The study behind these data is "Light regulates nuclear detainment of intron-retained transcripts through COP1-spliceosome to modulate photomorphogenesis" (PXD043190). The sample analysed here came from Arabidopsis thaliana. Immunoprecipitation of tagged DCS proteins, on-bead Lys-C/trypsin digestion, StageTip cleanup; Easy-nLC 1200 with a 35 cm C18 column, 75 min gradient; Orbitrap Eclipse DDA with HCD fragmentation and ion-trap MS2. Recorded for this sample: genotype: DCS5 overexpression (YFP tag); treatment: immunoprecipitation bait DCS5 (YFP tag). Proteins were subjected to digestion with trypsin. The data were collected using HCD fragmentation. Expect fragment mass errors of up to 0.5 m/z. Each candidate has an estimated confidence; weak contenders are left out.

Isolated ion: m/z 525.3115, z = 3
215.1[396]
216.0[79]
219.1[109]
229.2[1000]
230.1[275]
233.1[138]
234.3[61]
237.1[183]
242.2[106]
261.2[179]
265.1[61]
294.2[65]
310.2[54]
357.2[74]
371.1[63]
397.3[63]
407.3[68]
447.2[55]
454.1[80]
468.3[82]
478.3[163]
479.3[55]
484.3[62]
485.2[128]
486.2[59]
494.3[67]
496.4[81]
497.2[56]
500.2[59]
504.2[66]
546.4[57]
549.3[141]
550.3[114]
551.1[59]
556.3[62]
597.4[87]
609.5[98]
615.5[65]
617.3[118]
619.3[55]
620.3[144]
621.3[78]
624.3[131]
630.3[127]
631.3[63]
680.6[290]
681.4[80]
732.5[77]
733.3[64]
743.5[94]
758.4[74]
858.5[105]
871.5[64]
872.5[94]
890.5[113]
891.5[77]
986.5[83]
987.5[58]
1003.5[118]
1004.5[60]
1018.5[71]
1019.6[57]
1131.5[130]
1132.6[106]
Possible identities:
* TLLFLKDDGTLKPL | 99%
Mods: none
Molecular formula: C74H124N16O21
Theoretical neutral mass: 1572.9127 Da
Bond coverage: 8 of 13
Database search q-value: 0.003
Residues whose order the peaks leave open: T1-L2, F4-L5, D8-G9, T10-L11, P13-L14
Fragment matches: 215.1 b2, 229.2 y2, 310.2 b3-H2O, 357.2 y3, 407.3 b7-H2O++, 609.5 b11++, 624.3 y11++, 680.6 y12++, 743.5 y7, 858.5 y8, 986.5 y9, 987.5 y9 13C, 1003.5 b9, 1004.5 b9 13C